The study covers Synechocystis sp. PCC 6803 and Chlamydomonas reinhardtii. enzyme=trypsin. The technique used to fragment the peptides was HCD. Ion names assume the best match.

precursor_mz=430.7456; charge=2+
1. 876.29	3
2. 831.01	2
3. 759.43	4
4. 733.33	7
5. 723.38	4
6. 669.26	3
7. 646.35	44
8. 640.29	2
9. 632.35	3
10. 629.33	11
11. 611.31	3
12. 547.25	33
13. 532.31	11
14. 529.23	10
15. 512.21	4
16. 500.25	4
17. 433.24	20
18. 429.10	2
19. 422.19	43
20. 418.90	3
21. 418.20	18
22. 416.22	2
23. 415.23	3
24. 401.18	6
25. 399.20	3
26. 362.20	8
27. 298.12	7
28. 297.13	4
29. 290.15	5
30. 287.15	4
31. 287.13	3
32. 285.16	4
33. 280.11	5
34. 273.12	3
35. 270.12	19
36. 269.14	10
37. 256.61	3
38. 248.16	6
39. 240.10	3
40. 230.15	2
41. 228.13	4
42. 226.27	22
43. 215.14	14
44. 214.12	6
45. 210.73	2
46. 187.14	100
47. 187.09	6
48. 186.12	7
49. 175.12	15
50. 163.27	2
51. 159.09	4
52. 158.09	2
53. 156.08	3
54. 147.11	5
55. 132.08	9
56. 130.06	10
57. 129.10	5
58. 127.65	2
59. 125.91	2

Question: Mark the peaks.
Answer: 147.11 y1 | 248.16 y2 | 362.20 y3 | 433.24 y4 | 532.31 y5 | 646.35 y6 | 759.43 y7 | 215.14 b2 | 129.10 y1-H2O | 230.15 y2-H2O | 415.23 y4-H2O | 416.22 y4-NH3 | 629.33 y6-NH3 | 187.14 a2 | 186.12 int. NV-CO | 214.12 int. NV | 228.13 int. LN | 285.16 int. NVA | 287.13 int. ANT | 399.20 int. NVAN

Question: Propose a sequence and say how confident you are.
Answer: TLNVANTK
Confidence: 99%
Runners-up: none

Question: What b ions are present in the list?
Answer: b2.

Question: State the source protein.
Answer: DNA-directed RNA polymerase subunit beta N-terminal section (rpoB1, Q8HTL6, Chlamydomonas reinhardtii), residues 400 to 407.

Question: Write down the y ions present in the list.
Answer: y1, y2, y3, y4, y5, y6 and y7.

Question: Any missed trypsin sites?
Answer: It has none.